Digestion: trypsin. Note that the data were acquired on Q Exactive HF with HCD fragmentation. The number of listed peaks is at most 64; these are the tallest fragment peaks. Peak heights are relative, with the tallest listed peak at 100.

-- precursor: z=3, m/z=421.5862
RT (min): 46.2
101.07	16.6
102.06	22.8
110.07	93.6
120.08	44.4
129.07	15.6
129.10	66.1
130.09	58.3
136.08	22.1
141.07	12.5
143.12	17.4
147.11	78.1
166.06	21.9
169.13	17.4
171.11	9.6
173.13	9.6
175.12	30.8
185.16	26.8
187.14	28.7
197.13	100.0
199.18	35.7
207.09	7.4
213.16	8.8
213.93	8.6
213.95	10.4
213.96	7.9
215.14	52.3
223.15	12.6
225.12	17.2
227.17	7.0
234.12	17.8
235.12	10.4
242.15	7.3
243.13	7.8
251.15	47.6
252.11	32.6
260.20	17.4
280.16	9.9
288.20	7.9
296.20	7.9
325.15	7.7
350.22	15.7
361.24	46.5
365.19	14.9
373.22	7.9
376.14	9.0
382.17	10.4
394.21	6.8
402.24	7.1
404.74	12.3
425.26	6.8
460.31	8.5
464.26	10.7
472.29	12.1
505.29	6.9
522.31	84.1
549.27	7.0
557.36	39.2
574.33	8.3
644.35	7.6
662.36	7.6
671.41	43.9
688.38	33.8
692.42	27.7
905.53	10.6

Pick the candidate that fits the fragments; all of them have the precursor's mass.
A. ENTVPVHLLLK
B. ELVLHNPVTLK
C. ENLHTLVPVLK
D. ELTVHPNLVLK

B, peptide ELVLHNPVTLK.

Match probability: 99%
Peak annotations:
102.06  a1
110.07  imm H
129.10  y1-H2O
130.09  y1-NH3
147.11  y1
215.14  a2
225.12  b2-H2O
243.13  b2
260.20  y2
350.22  internal VLH
361.24  y3
365.19  internal LHN
404.74  y7^2
460.31  y4
464.26  internal VLHN
557.36  y5
574.33  b5-H2O
671.41  y6
688.38  b6-H2O